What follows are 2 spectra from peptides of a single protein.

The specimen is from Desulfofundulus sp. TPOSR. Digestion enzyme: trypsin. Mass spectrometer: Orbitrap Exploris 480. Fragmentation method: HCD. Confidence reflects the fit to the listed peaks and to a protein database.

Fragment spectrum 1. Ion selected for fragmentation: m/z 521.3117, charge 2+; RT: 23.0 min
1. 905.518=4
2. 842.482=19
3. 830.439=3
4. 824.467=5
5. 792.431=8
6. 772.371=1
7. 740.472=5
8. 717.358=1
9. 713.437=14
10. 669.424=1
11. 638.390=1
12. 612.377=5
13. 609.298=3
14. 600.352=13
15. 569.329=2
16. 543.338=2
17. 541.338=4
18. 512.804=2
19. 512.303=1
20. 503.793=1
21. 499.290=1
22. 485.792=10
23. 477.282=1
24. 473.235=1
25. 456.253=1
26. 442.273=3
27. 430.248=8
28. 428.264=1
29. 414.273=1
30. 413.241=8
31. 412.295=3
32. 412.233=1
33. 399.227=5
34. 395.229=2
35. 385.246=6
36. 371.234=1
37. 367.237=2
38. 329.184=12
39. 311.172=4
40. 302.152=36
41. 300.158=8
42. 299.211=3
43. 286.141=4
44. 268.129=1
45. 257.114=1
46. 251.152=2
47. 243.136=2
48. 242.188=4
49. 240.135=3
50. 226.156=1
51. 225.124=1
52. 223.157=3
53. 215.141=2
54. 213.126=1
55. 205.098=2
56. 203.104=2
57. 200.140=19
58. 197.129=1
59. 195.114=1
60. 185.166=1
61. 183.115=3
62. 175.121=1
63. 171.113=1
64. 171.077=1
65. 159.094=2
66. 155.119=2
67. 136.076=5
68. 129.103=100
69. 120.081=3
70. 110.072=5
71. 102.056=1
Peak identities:
- immonium E, 102.056
- immonium W, 159.094
- int(LG), 171.113
- b2-17, 183.115
- b2, 200.140
- y1, 205.098
- b4-17^2, 213.126
- int(EL-28), 215.141
- int(EL-18), 225.124
- int(KP), 226.156
- int(LK), 242.188
- int(EL), 243.136
- int(GLK), 299.211
- int(ELG), 300.158
- y2, 302.152
- b3-18, 311.172
- b3, 329.184
- int(KEL), 371.234
- int(LGLK), 412.295
- int(ELGL), 413.241
- a4, 414.273
- y3, 430.248
- b4, 442.273
- y8-17^2, 477.282
- y8^2, 485.792
- b5, 499.290
- prec-18^2, 512.303
- prec-17^2, 512.804
- y4, 543.338
- y5, 600.352
- b6, 612.377
- y6, 713.437
- b7, 740.472
- y7-18, 824.467
- y7, 842.482
Peptide candidates:
- AKELGLKPW (confidence 0.99)

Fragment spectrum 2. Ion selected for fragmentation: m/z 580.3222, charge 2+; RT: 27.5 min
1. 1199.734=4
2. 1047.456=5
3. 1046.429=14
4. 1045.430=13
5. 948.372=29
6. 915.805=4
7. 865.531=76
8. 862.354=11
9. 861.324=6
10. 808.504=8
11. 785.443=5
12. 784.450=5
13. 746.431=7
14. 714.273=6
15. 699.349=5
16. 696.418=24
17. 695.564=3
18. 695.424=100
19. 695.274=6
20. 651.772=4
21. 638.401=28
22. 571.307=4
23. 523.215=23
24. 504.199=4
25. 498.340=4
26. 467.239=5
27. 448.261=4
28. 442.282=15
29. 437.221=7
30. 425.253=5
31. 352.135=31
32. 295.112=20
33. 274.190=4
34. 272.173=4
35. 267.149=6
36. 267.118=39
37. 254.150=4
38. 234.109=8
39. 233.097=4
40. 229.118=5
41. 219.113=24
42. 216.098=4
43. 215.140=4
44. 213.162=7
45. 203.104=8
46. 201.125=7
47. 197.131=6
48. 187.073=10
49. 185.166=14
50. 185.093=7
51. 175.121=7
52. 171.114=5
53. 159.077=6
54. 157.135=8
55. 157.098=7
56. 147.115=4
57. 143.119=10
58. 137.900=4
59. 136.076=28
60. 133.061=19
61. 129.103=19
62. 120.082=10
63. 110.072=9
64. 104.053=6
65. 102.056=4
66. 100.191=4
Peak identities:
- immonium M, 104.053
- immonium Y, 136.076
- int(GI-28), 143.119
- int(GI), 171.114
- y1, 175.121
- int(PV), 197.131
- int(GPV), 254.150
- a2, 267.118
- y2, 274.190
- b2, 295.112
- b3, 352.135
- y4-17, 425.253
- y4, 442.282
- prec-18^2, 571.307
- y6, 638.401
- y7, 695.424
- y8, 808.504
- y9, 865.531
Peptide candidates:
- YMGIGPVPAVR (confidence 0.99)

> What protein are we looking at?
Acetyl-CoA acetyltransferase (SAMN02745219_02855, A0A1M6KEG7, Desulfofundulus thermosubterraneus).

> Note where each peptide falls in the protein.
AKELGLKPW (229-237), YMGIGPVPAVR (252-262).

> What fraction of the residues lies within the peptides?
covered=20; length=357 residues; coverage=6%